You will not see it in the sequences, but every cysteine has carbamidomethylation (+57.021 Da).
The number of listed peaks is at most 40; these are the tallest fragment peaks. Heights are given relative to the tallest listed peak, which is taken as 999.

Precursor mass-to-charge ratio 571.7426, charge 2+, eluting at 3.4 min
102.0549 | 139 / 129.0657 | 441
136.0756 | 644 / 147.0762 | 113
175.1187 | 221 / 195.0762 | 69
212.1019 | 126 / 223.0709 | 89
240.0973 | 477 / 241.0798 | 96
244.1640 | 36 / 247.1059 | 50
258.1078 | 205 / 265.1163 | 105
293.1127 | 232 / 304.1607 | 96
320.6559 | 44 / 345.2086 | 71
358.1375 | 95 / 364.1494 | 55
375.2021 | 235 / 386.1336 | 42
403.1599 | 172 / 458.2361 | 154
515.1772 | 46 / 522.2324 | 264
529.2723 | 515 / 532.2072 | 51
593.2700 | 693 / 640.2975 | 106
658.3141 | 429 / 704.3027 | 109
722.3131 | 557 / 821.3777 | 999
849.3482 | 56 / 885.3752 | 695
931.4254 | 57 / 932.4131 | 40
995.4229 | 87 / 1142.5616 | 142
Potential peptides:
1) EQYEAM(+15.99)AER (confidence 0.99)
Modifications: oxidation on M6
Formula: C46H71N13O19S
Intensity explained: 82%
Cleavages seen: 7 of 8
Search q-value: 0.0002
Fragment ions: 821.38 [y7-CH4SO]; 885.38 [y7]; 593.27 [y5]; 136.08 [imm Y]; 722.31 [y6]; 529.27 [y5-CH4SO]; 240.10 [b2-H2O]; 658.31 [y6-CH4SO]; 522.23 [y4]; 375.20 [y3]; 293.11 [int(YE)]; 175.12 [y1]; 258.11 [b2]; 403.16 [b3-H2O]; 458.24 [y4-CH4SO]; 102.05 [a1]; 704.30 [y6-H2O]; 265.12 [int(YE-CO)]; 241.08 [b2-NH3]; 304.16 [y2]; 995.42 [y8-H2O]; 364.15 [int(YEA)]; 532.21 [b4-H2O]

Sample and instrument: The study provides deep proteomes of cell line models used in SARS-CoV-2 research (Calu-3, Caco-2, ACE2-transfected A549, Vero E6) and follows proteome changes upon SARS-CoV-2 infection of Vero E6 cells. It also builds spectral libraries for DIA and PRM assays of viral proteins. Sample conditions: material: cells. The protein sample was treated with trypsin for digestion. Recorded on Orbitrap Fusion Lumos.